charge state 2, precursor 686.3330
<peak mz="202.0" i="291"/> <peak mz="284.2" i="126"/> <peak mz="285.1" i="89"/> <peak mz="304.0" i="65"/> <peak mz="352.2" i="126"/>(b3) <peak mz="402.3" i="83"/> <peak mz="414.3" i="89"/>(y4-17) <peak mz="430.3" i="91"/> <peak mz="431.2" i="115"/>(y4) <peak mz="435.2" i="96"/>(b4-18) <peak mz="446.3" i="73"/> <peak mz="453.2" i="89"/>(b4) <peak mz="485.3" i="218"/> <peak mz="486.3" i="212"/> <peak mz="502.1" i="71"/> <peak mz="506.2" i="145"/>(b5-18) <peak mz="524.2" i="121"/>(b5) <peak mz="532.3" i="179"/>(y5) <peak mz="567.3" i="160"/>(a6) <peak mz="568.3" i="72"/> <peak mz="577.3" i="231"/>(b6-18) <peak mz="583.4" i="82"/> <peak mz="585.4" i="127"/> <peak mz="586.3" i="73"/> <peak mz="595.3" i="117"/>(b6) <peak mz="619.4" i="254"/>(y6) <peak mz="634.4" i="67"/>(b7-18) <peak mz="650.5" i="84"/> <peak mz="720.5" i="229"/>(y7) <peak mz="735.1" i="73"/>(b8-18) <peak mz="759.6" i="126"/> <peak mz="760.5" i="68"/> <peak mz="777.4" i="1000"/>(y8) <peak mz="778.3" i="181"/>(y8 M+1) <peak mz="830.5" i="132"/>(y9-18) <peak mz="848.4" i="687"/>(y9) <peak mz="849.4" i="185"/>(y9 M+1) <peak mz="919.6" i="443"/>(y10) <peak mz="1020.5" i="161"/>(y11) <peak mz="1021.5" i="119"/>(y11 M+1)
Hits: {"MGYTAAGTSTNGIK": "high"}
Mods: none
Elemental formula: C57H94N16O21S
Theoretical neutral mass: 1370.6500 Da
Error: +1.0 ppm
Intensity explained: 72%
Backbone bonds with an ion: 8 of 13
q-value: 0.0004
Order taken from the database: M1-Y3, N11-K14

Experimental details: Sample: Sus scrofa domesticus. Protease for the digest: trypsin. The mass spectrometer used was LTQ Orbitrap Velos, with CID as the fragmentation method. Fragment tolerance: 0.5 m/z.